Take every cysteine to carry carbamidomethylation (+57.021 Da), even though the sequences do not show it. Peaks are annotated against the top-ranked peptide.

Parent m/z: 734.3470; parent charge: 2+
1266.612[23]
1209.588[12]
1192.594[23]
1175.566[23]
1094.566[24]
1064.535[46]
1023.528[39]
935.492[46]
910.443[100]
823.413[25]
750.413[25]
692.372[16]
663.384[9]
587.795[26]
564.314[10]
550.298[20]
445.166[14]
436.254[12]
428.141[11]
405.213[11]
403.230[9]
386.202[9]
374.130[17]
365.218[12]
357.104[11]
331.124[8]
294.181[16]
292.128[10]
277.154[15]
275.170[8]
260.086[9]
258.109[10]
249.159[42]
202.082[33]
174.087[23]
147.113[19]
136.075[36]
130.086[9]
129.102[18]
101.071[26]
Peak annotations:
147.11  y_1 +K
294.18  y_2 +F
365.22  y_3 +A
436.25  y_4 +A
564.31  y_5 +Q
692.37  y_6 +Q
823.41  y_7 +M
910.44  y_8 +S
1023.53  y_9 +L
1094.57  y_10 +A
1209.59  y_11 +D
1266.61  y_12 +G
202.08  b_2 +NS
374.13  b_4 +GD
445.17  b_5 +A
129.10  y_1-18
130.09  y_1-17
277.15  y_2-17
357.10  b_4-17
428.14  b_5-17
174.09  a_2
260.09  int SGD
331.12  int SGDA
101.07  imm. Q
Peptide: NSGDALSMQQAAFK
Reliability: 99%
Modifications: none
Mass error: -2.0 ppm
Intensity explained: 59%
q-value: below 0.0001
Order not shown by the fragments: N1-S2
Further peaks fit a co-eluting peptide: LYQEGQSLFQQK/2 at m/z 734.87, with y_2 275.17, y_3 403.23, b_3 405.21, y_4 550.30, y_5 663.38, y_6 750.41, y_8 935.49, y_9 1064.54, y_10 1192.59

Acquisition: Digestion: trypsin. Instrument = Orbitrap Exploris 480; fragmentation = HCD.